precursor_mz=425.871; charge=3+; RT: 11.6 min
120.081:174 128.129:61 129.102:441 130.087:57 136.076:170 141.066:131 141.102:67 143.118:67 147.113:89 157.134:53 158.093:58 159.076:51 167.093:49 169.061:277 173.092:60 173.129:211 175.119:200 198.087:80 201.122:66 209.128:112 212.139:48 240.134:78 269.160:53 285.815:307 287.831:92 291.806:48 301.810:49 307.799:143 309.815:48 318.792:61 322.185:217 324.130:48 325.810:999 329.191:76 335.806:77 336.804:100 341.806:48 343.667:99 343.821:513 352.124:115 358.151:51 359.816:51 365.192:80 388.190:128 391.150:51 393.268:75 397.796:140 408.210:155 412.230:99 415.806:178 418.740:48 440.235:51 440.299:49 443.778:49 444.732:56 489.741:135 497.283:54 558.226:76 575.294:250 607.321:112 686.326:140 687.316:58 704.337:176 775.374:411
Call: EGGGSLAEYH(cam)AK, probability 75%
Precursor neutral mass: 1274.591 Da
Peak labels: 147.113 = y1, 412.230 = y3, 575.294 = y4, 704.337 = y5, 775.374 = y6, 388.190 = y6++, 444.732 = y7++, 129.102 = y1-H2O, 130.087 = y1-NH3, 201.122 = y2-NH3, 686.326 = y5-H2O, 687.316 = y5-NH3, 343.667 = y5-H2O++, 169.061 = b2-H2O, 159.076 = a2, 136.076 = imm(Y)

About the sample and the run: The sample was sourced from Megalocytivirus sp. Lysis in urea/SDS buffer, reduction with DTT, alkylation with iodoacetamide, acetone precipitation, trypsin digestion, C18 desalting; nanoLC C18 with Q Exactive HF, data-dependent acquisition, m/z 350-1500. Sample conditions: strain: FD201807; material: supernatant of virus-infected cells; genome: OQ475017. Digest: trypsin. Acquired on Q Exactive HF with HCD.